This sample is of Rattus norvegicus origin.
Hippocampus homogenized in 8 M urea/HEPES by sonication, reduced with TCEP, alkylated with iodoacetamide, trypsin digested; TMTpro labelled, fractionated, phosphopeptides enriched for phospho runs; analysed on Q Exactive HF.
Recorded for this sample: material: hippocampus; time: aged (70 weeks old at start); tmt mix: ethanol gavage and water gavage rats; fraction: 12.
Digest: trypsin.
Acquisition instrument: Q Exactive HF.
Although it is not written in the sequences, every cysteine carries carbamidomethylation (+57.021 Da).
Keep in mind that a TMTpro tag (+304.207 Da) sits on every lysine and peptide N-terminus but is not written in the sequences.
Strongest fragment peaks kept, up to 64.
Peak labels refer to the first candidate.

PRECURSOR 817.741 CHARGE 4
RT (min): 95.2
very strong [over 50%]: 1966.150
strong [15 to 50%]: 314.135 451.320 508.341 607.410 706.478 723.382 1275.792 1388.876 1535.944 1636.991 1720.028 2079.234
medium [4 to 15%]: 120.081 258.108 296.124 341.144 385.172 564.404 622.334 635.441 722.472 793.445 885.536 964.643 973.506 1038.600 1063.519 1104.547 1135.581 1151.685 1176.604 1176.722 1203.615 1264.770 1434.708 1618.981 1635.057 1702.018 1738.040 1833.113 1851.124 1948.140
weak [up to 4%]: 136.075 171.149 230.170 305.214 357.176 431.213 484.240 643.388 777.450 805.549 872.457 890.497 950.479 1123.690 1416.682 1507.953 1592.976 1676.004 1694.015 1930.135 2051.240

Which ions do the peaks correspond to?
120.08 -> immonium F, 296.12 -> internal PTD-H2O, 305.21 -> whole tag, 314.14 -> internal PTD, 385.17 -> internal PTDA, 431.21 -> internal TTID, 451.32 -> y1, 484.24 -> internal PTDAV, 508.34 -> y2, 607.41 -> y3, 643.39 -> y10-NH3++, 706.48 -> y4, 805.55 -> y5, 964.64 -> b3, 1176.72 -> b5, 1275.79 -> b6, 1388.88 -> b7, 1507.95 -> a8, 1535.94 -> b8, 1618.98 -> b9-H2O, 1636.99 -> b9, 1720.03 -> b10-H2O, 1738.04 -> b10, 1833.11 -> b11-H2O, 1851.12 -> b11, 1948.14 -> b12-H2O, 1966.15 -> b12, 2051.24 -> a13, 2079.23 -> b13

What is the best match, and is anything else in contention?
1) QKVPDVLFTTIDLPTDAVVVGK, confident
Probable second peptide in the scan: M(ox)LLDPMGGIVMTNDGNAILR/3 at m/z 817.76, with 793.45 -> b4, 872.46 -> y8, 890.50 -> b5, 973.51 -> y9, 1104.55 -> y10, 1135.58 -> b8, 1203.62 -> y11